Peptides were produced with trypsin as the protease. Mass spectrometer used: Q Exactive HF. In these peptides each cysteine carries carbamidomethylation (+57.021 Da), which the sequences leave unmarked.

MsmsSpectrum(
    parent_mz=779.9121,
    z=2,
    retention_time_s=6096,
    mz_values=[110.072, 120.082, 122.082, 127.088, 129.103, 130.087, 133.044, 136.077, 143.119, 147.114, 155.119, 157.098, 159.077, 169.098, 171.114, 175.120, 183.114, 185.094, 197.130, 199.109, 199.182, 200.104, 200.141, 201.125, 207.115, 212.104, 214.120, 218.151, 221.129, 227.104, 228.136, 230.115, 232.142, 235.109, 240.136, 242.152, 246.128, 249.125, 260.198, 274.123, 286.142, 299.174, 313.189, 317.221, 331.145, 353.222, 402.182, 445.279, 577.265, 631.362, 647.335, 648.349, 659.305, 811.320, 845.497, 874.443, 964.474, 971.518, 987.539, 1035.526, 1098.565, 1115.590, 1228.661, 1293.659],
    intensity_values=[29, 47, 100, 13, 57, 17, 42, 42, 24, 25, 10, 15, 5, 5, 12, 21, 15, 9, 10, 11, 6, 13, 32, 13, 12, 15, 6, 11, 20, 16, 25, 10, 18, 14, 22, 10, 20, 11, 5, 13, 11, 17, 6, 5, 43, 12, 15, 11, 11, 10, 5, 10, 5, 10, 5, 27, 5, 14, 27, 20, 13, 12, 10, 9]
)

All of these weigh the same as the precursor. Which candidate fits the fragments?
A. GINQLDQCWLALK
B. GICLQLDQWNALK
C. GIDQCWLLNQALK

It is B, GICLQLDQWNALK. b and y ions matched: 3 for A, 9 for B and 4 for C.

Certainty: very strong, 99%
Labelled peaks: 129.10 [y1-H2O] | 130.09 [y1-NH3] | 133.04 [imm C(cam)] | 143.12 [a2] | 147.11 [y1] | 171.11 [b2] | 260.20 [y2] | 299.17 [internal NAL] | 331.15 [b3] | 402.18 [internal CLQ] | 445.28 [y4] | 631.36 [y5] | 874.44 [y7] | 987.54 [y8] | 1098.57 [y9-NH3] | 1115.59 [y9]